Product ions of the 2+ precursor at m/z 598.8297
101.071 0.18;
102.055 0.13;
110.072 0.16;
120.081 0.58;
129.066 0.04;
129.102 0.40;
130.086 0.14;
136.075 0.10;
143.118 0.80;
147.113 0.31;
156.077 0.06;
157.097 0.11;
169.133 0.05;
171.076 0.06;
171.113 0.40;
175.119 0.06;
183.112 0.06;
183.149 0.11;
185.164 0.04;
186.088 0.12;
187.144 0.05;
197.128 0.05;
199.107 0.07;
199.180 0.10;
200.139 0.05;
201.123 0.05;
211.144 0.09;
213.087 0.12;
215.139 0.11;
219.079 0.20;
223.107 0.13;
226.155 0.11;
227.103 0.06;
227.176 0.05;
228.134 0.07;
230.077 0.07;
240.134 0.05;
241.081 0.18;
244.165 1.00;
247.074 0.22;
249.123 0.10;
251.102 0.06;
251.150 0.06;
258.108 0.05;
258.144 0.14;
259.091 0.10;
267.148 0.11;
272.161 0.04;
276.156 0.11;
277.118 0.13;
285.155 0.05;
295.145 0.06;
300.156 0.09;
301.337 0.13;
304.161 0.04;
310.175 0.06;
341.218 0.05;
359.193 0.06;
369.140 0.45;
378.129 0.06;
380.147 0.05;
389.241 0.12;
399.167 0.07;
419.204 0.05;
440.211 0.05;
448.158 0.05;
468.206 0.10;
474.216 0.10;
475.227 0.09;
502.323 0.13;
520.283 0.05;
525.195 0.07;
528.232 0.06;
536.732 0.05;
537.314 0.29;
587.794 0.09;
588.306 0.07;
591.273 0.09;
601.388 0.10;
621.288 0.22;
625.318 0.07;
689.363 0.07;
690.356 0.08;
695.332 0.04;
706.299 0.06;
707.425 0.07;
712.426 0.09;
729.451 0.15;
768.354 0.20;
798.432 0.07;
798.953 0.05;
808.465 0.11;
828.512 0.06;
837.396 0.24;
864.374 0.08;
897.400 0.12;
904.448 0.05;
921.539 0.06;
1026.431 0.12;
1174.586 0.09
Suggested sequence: (-17.03)-QEQVQVLIEK [very high]
PTMs: cyclisation to pyroglutamate on the N-terminus; Elemental formula: C53H89N13O18; Matched intensity: 24%; Neutral mass: 1195.645 Da
Marked peaks: 147.11 is y1, 276.16 is y2, 389.24 is y3, 502.32 is y4, 601.39 is y5, 729.45 is y6, 828.51 is y7, 241.08 is b2, 369.14 is b3, 468.21 is b4, 695.33 is b6, 129.10 is y1-H2O, 130.09 is y1-NH3, 258.14 is y2-H2O, 712.43 is y6-NH3, 213.09 is a2, 440.21 is a4, 101.07 is imm. Q, 102.06 is imm. E

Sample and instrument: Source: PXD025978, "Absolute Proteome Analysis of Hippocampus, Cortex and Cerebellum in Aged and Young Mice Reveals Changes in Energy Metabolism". Species: Mus musculus. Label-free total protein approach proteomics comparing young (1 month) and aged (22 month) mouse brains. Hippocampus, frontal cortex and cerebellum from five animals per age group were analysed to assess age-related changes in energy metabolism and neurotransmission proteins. Brain regions lysed in SDS; MED FASP digestion with LysC then trypsin without cysteine alkylation; LC-MS/MS on Q Exactive HF; MaxQuant analysis with total protein approach quantification. The protein sample was treated with trypsin for digestion. Spectra from Q Exactive HF, fragmentation method HCD.